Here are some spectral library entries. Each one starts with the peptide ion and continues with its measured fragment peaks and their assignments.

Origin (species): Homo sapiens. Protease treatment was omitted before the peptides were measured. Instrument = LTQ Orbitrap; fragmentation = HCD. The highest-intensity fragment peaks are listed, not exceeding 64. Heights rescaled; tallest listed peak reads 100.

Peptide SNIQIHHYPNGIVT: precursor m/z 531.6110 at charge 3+
#1 110.071,15 imm H
#2 120.065,58 y1
#3 120.080,8
#4 129.102,25
#5 136.075,20 imm Y
#6 156.076,5
#7 157.060,3
#8 185.055,4 b2-NH3
#9 201.123,7 y2-H2O
#10 202.082,36 b2
#11 212.102,6 internal PN
#12 219.133,16 y2
#13 229.154,5
#14 242.149,5 internal IQ
#15 269.123,22 internal PNG
#16 270.144,4
#17 315.165,11 b3
#18 318.791,7
#19 332.192,3
#20 335.805,3
#21 336.801,5
#22 337.185,4
#23 354.212,9
#24 382.208,4 internal PNGI
#25 410.293,4
#26 432.187,4 internal YPNG
#27 438.187,4 internal HHY
#28 443.224,7 b4
#29 483.251,10
#30 487.323,4
#31 487.719,3
#32 497.247,17 b8++
#33 513.695,6
#34 517.273,5
#35 551.271,4 internal IHHY
#36 556.308,6 b5
#37 569.245,5
#38 573.314,5
#39 588.801,4
#40 593.273,5
#41 602.796,16 b10++
#42 617.307,12
#43 622.299,3 b11-H2O++
#44 622.794,13 b11-NH3++
#45 631.306,100 b11++
#46 665.335,13
#47 673.850,32
#48 679.331,6 b12-NH3++
#49 687.846,9 b12++
#50 693.367,9 b6
#51 706.302,7
#52 791.393,5
#53 792.407,5
#54 802.432,3 a7
#55 819.388,9
#56 830.426,16 b7
#57 904.480,3
#58 947.445,6
#59 965.493,6 a8
#60 976.455,3 b8-NH3
#61 993.487,34 b8
#62 1032.531,3
#63 1060.528,5
#64 1261.602,12 b11
Assignment confidence: confident

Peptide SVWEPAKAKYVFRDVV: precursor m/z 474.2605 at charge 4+
#1 114.091,8
#2 118.086,2 y1
#3 120.080,15 imm F
#4 129.102,28
#5 130.065,15
#6 132.080,7
#7 136.075,6 imm Y
#8 141.102,4
#9 158.060,6
#10 159.091,27 imm W
#11 159.112,100 a2
#12 169.097,4 b2-H2O
#13 170.059,7
#14 187.086,3
#15 187.107,12 b2
#16 200.139,8 internal AK
#17 216.101,25
#18 225.101,8
#19 243.112,3
#20 253.096,3
#21 259.107,3
#22 271.107,7
#23 288.133,13 internal WE-CO
#24 297.191,6 internal PAK
#25 299.101,9
#26 299.170,3
#27 316.128,10 internal WE
#28 328.004,2
#29 328.233,2 internal KAK
#30 350.217,2
#31 368.228,9 internal PAKA
#32 464.937,5 y12+++
#33 468.937,2
#34 479.261,2
#35 488.281,3 y4
#36 492.748,3
#37 496.322,3 internal PAKAK
#38 511.957,2
#39 512.289,2
#40 588.828,7
#41 601.362,2
#42 601.863,2
#43 612.856,7 y10++
#44 624.365,2
#45 635.349,17 y5
#46 636.879,6
#47 638.363,6
#48 641.377,2
#49 647.368,2
#50 648.374,6 y11++
#51 689.367,2
#52 696.902,48 y12++
#53 702.898,3
#54 729.919,4
#55 734.417,16 y6
#56 752.417,9 y13-H2O++
#57 758.452,2
#58 761.421,4 y13++
#59 765.437,2
#60 780.408,2 b7-H2O
#61 897.480,25 y7
#62 1025.575,13 y8
#63 1096.612,15 y9
#64 1224.703,2 y10
Assignment confidence: confident